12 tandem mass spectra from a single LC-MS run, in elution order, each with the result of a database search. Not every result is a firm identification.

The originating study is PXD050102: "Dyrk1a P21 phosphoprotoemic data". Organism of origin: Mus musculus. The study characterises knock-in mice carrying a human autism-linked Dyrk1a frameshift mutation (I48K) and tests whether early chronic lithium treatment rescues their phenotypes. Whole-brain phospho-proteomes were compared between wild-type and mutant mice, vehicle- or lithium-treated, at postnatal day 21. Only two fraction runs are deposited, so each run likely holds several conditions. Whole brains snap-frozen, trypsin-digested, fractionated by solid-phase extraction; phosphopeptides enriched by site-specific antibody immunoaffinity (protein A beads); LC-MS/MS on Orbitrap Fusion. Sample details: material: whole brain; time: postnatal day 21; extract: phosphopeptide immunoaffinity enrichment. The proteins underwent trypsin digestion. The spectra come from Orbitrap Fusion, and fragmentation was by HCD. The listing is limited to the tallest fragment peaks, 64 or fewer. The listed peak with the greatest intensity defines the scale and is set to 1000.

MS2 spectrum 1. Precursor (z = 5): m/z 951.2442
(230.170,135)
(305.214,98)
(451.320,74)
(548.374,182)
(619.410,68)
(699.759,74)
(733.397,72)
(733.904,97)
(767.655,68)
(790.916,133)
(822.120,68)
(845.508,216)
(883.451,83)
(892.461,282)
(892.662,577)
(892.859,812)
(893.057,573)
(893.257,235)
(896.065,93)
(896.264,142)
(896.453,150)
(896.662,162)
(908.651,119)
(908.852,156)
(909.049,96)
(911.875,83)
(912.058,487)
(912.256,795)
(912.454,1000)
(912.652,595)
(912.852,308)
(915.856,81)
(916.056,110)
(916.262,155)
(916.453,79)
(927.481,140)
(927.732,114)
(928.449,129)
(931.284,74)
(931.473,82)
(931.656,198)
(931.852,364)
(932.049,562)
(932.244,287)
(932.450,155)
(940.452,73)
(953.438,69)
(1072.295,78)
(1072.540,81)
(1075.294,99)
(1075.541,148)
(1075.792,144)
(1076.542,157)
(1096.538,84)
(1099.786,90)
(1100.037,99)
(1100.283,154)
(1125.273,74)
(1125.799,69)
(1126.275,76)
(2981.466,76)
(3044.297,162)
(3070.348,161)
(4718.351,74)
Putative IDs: {"(+304.21)-GFEEEHK(+304.21)DS(+79.97)DDDS(+79.97)S(+79.97)DDEQEK(+304.21)K(+304.21)PEAPK(+304.21)": "high, 85%"}
Explained intensity: 19%
Taxon: Mus musculus
Peaks accounted for: 305.214 [intact tag], 451.320 [y1], 548.374 [y2], 619.410 [y3], 733.397 [b7^2], 733.904 [b7^2+i], 790.916 [b8^2], 845.508 [y5], 931.656 [prec-H3PO4^5], 931.852 [prec-H3PO4^5+i], 932.049 [prec-H3PO4^5+2i], 932.244 [prec-H3PO4^5+3i], 940.452 [b11-H3PO4^2]

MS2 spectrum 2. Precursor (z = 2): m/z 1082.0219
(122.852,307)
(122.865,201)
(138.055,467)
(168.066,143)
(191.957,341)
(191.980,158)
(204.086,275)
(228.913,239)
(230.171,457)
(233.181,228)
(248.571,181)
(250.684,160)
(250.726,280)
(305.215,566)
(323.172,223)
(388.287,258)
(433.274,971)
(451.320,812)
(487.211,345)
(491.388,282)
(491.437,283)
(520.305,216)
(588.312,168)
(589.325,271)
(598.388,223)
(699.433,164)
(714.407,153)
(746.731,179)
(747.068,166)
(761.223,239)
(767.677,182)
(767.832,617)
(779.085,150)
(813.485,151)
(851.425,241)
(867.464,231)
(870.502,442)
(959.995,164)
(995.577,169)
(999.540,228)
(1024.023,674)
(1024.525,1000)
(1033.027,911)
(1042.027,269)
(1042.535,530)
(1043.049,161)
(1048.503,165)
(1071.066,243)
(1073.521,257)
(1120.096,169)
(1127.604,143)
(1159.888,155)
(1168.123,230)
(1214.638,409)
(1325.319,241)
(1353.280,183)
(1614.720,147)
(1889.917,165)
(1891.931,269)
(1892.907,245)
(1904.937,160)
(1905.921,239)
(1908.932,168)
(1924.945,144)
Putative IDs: {"(+304.21)-QSS(+79.97)FN(+0.98)SQEGNTFK(+304.21)": "moderate, 80%", "(+304.21)-QSS(+79.97)FNSQEGNTFK(+304.21) selected as M+1": "very low, 10%"}
Taxon: Mus musculus
Peaks accounted for (best match): 305.215 [intact tag], 433.274 [b1], 451.320 [y1], 520.305 [b2], 589.325 [b3-H3PO4], 598.388 [y2], 699.433 [y3], 813.485 [y4], 851.425 [b5-H3PO4], 870.502 [y5], 999.540 [y6], 1033.027 [prec-H3PO4^2], 1127.604 [y7], 1214.638 [y8]

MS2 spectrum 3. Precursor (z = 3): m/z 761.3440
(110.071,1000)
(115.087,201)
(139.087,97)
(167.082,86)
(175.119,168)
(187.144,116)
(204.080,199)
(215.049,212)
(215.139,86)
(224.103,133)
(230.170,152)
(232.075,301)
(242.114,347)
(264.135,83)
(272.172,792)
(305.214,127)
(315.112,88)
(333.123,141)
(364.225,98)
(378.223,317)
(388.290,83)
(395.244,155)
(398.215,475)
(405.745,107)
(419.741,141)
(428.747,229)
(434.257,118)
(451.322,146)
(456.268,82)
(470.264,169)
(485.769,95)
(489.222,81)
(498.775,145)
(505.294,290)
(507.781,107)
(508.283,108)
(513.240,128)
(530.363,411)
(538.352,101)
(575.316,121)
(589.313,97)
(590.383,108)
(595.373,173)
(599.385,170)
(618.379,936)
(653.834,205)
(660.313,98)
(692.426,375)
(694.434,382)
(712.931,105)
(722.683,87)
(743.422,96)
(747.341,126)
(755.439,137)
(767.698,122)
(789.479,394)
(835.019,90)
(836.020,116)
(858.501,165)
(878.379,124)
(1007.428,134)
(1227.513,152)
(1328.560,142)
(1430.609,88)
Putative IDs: {"(+304.21)-EALHTTGYEMS(+79.97)FN(+0.98)GSPR": "high, 90%"}
Explained intensity: 56%
Taxon: Mus musculus
Peaks accounted for: 110.071 [imm(H)], 175.119 [y1], 224.103 [int(GSP-H2O)], 242.114 [int(GSP)], 272.172 [y2], 305.214 [intact tag], 378.223 [b4^2], 398.215 [y4-H2O], 419.741 [b5-H2O^2], 428.747 [b5^2], 434.257 [b1], 470.264 [b6-H2O^2], 498.775 [b7-H2O^2], 505.294 [b2], 507.781 [b7^2], 508.283 [b7^2+i], 513.240 [y5-H2O], 589.313 [b8^2], 590.383 [a3], 618.379 [b3], 653.834 [b9^2], 660.313 [y6-H2O], 747.341 [y7-H3PO4], 755.439 [b4], 878.379 [y8-H3PO4], 1007.428 [y9-H3PO4], 1227.513 [y11-H3PO4], 1328.560 [y12-H3PO4]

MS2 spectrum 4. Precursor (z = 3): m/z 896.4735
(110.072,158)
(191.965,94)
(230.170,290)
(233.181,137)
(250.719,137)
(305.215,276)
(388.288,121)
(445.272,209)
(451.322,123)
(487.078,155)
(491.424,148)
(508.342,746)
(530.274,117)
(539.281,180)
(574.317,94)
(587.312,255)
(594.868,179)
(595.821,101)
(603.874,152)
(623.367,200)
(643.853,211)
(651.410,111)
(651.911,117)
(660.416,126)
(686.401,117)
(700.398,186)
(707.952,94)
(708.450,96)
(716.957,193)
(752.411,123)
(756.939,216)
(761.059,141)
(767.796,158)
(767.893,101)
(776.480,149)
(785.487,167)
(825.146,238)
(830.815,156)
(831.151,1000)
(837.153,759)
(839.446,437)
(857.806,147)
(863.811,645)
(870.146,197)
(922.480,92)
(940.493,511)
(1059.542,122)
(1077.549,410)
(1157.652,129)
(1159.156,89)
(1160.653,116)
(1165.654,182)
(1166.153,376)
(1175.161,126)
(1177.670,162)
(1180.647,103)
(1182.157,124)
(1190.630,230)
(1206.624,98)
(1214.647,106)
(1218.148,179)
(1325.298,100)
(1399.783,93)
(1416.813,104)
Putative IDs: {"(+304.21)-GT(+79.97)Q(+0.98)K(+304.21)S(+79.97)IIIHTSEDGK(+304.21)": "high, 90%"}
Explained intensity: 44%
Taxon: Mus musculus
Peaks accounted for: 110.072 [imm(H)], 305.215 [intact tag], 445.272 [b2-H3PO4], 451.322 [y1], 508.342 [y2], 530.274 [y7-H2O^2], 539.281 [y7^2], 574.317 [b3-H3PO4], 587.312 [b5-H3PO4^2], 595.821 [y8^2], 623.367 [y3], 643.853 [b6-H3PO4^2], 700.398 [b7-H3PO4^2], 752.411 [y4], 756.939 [b8-H3PO4^2], 839.446 [y5], 863.811 [prec-H3PO4^3], 922.480 [y6-H2O], 940.493 [y6], 1059.542 [y7-H2O], 1077.549 [y7], 1190.630 [y8], 1399.783 [b7-H3PO4], 1416.813 [y10]

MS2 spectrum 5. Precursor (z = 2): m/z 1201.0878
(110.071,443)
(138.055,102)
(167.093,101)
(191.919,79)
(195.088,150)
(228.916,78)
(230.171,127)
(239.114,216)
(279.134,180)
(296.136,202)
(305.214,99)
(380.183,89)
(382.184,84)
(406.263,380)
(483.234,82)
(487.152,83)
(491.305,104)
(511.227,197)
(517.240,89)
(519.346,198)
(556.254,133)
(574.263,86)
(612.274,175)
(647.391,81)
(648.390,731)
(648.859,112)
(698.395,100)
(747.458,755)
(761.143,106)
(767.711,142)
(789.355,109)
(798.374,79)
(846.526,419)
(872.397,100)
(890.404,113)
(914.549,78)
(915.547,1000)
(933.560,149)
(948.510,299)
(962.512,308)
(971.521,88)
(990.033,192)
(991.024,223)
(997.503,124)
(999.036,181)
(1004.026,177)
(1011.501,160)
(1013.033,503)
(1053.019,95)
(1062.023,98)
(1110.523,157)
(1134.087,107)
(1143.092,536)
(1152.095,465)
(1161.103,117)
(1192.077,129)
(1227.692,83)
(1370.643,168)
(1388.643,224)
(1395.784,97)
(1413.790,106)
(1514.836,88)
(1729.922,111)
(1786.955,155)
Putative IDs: {"(+304.21)-TLEVVS(+79.97)PSQSVTGSAGHTPY": "low, 55%", "(+304.21)-TLEVVSPS(+79.97)QSVTGSAGHTPY": "very low, 30%", "(+304.21)-TLEVVSPSQS(+79.97)VTGSAGHTPY": "very low, 10%"}
Taxon: Mus musculus
Peaks accounted for (best match): 110.071 [imm(H)], 167.093 [int(GH-CO)], 195.088 [int(GH)], 239.114 [int(HT)], 279.134 [y2], 296.136 [int(GHT)], 305.214 [intact tag], 380.183 [y3], 406.263 [b1], 517.240 [y4], 519.346 [b2], 556.254 [y5-H2O], 574.263 [y5], 648.390 [b3], 747.458 [b4], 789.355 [y8], 846.526 [b5], 872.397 [y9-H2O], 890.404 [y9], 915.547 [b6-H3PO4], 962.512 [b17-H3PO4^2], 1011.501 [b17^2], 1013.033 [b18-H3PO4^2], 1053.019 [b18-H2O^2], 1062.023 [b18^2], 1152.095 [prec-H3PO4^2], 1192.077 [prec-H2O^2], 1227.692 [b9-H3PO4], 1370.643 [y14-H2O], 1388.643 [y14], 1413.790 [b11-H3PO4], 1514.836 [b12-H3PO4], 1729.922 [b15-H3PO4], 1786.955 [b16-H3PO4]

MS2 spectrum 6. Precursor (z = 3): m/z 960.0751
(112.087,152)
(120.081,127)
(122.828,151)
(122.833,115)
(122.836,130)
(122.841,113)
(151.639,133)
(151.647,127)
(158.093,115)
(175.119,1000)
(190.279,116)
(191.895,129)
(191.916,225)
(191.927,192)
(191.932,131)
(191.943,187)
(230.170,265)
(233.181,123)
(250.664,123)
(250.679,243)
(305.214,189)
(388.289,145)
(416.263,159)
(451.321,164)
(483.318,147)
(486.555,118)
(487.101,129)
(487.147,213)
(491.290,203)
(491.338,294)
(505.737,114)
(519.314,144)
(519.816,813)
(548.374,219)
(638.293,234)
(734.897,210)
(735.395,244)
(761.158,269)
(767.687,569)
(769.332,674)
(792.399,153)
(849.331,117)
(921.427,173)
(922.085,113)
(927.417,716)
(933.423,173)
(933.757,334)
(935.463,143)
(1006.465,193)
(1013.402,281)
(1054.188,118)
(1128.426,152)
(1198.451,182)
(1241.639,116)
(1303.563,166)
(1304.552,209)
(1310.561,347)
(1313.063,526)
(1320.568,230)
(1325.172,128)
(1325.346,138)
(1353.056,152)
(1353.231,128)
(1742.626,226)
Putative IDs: {"(+304.21)-WK(+304.21)DWEDDS(+79.97)DEDMSNFDR": "very high, 99%"}
Explained intensity: 42%
Taxon: Mus musculus
Peaks accounted for: 112.087 [imm(R-NH3)], 120.081 [imm(F)], 158.093 [y1-NH3], 175.119 [y1], 305.214 [intact tag], 491.290 [b1], 519.816 [b3^2], 638.293 [y5], 734.897 [b6^2], 735.395 [b6^2+i], 769.332 [y6], 792.399 [b7^2], 927.417 [prec-H3PO4^3], 933.423 [b9^2], 1006.465 [b11-H3PO4^2], 1013.402 [y8], 1128.426 [y9], 1303.563 [b16-H3PO4^2], 1742.626 [y14-H3PO4]

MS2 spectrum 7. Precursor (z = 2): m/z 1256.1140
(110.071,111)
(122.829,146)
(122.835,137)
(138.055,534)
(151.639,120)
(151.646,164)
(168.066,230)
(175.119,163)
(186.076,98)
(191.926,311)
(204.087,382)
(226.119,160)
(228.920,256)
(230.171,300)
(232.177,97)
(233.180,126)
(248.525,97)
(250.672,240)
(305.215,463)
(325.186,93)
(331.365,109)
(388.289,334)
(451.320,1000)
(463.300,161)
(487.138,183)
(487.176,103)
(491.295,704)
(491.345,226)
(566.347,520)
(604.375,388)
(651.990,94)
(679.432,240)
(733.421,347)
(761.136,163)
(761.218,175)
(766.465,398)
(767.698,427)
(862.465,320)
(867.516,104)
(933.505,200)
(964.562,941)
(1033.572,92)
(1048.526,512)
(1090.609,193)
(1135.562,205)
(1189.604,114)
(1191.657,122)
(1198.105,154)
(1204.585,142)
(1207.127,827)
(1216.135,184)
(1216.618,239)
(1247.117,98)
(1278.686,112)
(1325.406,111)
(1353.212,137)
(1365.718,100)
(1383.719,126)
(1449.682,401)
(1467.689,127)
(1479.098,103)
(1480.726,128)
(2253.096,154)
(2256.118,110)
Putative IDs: {"(+304.21)-WLEEADSSTGS(+79.97)PTSIDK(+304.21)": "very high, 98%"}
Explained intensity: 54%
Peaks accounted for: 305.215 [intact tag], 451.320 [y1], 463.300 [a1], 491.295 [b1], 566.347 [y2], 604.375 [b2], 679.432 [y3], 733.421 [b3], 766.465 [y4], 862.465 [b4], 867.516 [y5], 933.505 [b5], 964.562 [y6], 1048.526 [b6], 1090.609 [y8-H3PO4], 1135.562 [b7], 1191.657 [y9-H3PO4], 1204.585 [b8-H2O], 1207.127 [prec-H3PO4^2], 1247.117 [prec-H2O^2], 1278.686 [y10-H3PO4], 1365.718 [y11-H3PO4], 1449.682 [b11-H3PO4]

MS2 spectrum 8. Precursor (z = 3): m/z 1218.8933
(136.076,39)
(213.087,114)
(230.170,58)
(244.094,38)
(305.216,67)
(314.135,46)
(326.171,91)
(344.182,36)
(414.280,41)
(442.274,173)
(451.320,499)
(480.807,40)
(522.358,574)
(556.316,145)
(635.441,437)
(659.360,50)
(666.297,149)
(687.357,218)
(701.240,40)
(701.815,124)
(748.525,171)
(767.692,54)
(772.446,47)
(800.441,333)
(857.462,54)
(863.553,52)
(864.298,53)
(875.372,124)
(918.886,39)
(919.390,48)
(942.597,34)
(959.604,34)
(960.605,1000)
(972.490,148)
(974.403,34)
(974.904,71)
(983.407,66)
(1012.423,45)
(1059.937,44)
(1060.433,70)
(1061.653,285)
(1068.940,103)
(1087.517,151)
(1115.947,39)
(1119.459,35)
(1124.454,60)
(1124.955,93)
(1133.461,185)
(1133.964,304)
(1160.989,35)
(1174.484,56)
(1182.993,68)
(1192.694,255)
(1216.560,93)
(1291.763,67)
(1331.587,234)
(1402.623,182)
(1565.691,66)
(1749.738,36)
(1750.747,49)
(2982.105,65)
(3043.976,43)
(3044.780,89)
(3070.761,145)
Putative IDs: {"(+304.21)-HNMIGDDEDAYS(+79.97)DSEGNEVMTPDILAK(+304.21)": "high, 95%"}
Explained intensity: 86%
Peaks accounted for: 136.076 [imm(Y)], 213.087 [int(PD)], 244.094 [int(NE)], 305.216 [intact tag], 314.135 [int(TPD)], 326.171 [int(PDI)], 344.182 [b3^2], 414.280 [a1], 442.274 [b1], 451.320 [y1], 480.807 [y6^2], 522.358 [y2], 556.316 [b2], 635.441 [y3], 659.360 [a3], 666.297 [b9^2], 687.357 [b3], 701.815 [b10^2], 748.525 [y4], 772.446 [a4], 800.441 [b4], 857.462 [b5], 863.553 [y5], 875.372 [b13-H3PO4^2], 918.886 [b14-H3PO4^2], 919.390 [b14-H3PO4^2+i], 942.597 [y6-H2O], 960.605 [y6], 972.490 [b6], 983.407 [b15-H3PO4^2], 1061.653 [y7], 1068.940 [b17-H3PO4^2], 1087.517 [b7], 1133.461 [b18-H3PO4^2], 1133.964 [b18-H3PO4^2+i], 1182.993 [b19-H3PO4^2], 1192.694 [y8], 1216.560 [b8], 1291.763 [y9], 1331.587 [b9], 1402.623 [b10], 1565.691 [b11], 1749.738 [b13-H3PO4], 1750.747 [b13-H3PO4+i]

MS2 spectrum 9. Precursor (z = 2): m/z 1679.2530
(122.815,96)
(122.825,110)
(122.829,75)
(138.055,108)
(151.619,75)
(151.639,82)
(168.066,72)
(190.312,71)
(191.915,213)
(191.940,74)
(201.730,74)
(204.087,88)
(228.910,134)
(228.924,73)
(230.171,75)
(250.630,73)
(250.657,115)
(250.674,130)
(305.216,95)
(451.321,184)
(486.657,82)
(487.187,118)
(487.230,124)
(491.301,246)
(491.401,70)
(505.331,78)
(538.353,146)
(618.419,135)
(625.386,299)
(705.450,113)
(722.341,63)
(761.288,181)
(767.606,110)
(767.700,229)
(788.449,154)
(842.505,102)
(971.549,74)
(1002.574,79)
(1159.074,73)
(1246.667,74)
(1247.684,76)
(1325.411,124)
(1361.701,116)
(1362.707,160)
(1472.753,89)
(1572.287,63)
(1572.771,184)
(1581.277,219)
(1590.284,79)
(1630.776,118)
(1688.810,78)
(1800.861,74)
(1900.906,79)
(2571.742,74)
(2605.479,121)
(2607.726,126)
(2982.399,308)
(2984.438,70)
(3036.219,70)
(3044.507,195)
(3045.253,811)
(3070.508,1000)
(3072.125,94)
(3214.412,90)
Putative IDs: {"(+304.21)-SLLSHEFQDET(+79.97)DT(+79.97)EEETLYSSK(+304.21) selected as M+1": "high, 90%", "(+304.21)-SLLSHEFQDET(+79.97)DTEEET(+79.97)LYSSK(+304.21) selected as M+1": "very low, 5%"}
Explained intensity: 21%
Taxon: Mus musculus
Peaks accounted for (best match): 305.216 [intact tag], 451.321 [y1], 505.331 [b2], 538.353 [y2], 618.419 [b3], 625.386 [y3], 705.450 [b4], 788.449 [y4], 842.505 [b5], 971.549 [b6], 1002.574 [y6], 1246.667 [b8], 1361.701 [b9], 1362.707 [b9+i], 1688.810 [b12-H3PO4]

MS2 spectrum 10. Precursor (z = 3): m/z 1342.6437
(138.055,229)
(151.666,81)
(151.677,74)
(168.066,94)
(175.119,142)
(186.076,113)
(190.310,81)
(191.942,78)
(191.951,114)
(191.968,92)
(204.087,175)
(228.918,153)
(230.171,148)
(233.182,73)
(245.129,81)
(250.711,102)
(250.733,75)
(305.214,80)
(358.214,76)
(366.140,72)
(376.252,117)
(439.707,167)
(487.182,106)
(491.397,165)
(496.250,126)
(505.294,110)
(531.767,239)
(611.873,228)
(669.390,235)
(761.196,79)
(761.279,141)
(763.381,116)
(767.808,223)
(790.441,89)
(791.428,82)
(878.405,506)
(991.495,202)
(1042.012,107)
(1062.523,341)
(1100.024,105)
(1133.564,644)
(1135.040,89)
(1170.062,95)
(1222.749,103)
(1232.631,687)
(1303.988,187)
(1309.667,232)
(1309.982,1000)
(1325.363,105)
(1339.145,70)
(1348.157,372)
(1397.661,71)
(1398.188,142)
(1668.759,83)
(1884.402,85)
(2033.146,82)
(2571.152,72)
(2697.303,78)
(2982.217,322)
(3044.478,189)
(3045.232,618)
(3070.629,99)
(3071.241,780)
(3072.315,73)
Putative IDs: {"(+304.21)-AEEEDLAAVPFLAS(+79.97)DNEEEEDDK(+304.21)GSTGSLIR selected as M+1": "high, 85%"}
Explained intensity: 36%
Peaks accounted for: 175.119 [y1], 305.214 [intact tag], 358.214 [y7-H2O^2], 376.252 [b1], 505.294 [b2], 611.873 [y9^2], 669.390 [y10^2], 763.381 [b4], 790.441 [y8], 791.428 [y12^2], 878.405 [b5], 991.495 [b6], 1042.012 [y16^2], 1062.523 [b7], 1133.564 [b8], 1222.749 [y9], 1232.631 [b9], 1348.157 [y22-H3PO4^2]

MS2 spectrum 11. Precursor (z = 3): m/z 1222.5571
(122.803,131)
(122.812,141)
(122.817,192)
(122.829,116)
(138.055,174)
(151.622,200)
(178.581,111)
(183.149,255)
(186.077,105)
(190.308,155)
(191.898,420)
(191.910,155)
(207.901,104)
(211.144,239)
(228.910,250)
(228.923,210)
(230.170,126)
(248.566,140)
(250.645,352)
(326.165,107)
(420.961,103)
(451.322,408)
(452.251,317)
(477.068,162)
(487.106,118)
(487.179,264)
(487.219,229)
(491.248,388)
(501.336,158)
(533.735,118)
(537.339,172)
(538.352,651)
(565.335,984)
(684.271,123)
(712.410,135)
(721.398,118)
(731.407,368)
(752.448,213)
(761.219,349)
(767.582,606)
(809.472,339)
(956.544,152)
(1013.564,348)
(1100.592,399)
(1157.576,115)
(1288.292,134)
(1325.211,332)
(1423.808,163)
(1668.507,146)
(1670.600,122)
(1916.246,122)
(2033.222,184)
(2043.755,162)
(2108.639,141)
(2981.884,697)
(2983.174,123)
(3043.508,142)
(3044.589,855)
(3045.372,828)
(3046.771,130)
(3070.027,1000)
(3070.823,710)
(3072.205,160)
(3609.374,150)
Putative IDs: {"(+304.21)-M(+15.99)IPS(+79.97)PPEDDEEEDNDEPLLSGFGDVSK(+304.21)": "high, 90%"}
Explained intensity: 28%
Taxon: Mus musculus
Peaks accounted for: 451.322 [y1], 452.251 [b1], 501.336 [b2-CH4SO], 537.339 [a2], 538.352 [y2], 565.335 [b2], 712.410 [y11^2], 731.407 [b4-H3PO4], 752.448 [y4], 809.472 [y5], 956.544 [y6], 1013.564 [y7], 1100.592 [y8], 1423.808 [y11]

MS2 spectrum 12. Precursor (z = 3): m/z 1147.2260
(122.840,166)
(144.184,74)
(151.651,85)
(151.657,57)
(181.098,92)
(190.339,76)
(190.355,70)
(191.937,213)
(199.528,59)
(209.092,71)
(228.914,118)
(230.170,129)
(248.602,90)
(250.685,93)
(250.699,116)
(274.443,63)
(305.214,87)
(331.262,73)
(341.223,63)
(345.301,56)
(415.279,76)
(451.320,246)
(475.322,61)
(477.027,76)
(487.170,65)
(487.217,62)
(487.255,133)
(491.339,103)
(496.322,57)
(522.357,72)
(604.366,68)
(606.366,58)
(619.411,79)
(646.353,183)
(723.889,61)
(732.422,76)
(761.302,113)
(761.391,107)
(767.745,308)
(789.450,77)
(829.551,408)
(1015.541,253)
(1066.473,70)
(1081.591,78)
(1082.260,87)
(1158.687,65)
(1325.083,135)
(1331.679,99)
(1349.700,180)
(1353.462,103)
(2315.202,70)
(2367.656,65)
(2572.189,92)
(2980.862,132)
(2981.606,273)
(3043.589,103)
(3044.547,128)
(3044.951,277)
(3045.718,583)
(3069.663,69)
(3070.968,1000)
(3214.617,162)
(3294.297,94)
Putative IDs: {"(+304.21)-LGEQGPEPGPT(+79.97)PPQT(+79.97)PTPPST(+79.97)PPLAK(+304.21)": "very low, 30%", "(+304.21)-LGEQGPEPGPT(+79.97)PPQTPT(+79.97)PPST(+79.97)PPLAK(+304.21)": "very low, 25%", "(+304.21)-LGEQGPEPGPT(+79.97)PPQT(+79.97)PTPPS(+79.97)TPPLAK(+304.21)": "very low, 10%", "(+304.21)-LGEQGPEPGPT(+79.97)PPQT(+79.97)PT(+79.97)PPSTPPLAK(+304.21)": "very low, 10%"}
Peaks accounted for (best match): 305.214 [intact tag], 415.279 [y5^2], 451.320 [y1], 475.322 [b2], 522.357 [y2], 604.366 [b3], 646.353 [y9^2], 732.422 [b4], 789.450 [b5], 829.551 [y5], 1015.541 [b7], 1349.700 [b11-H3PO4]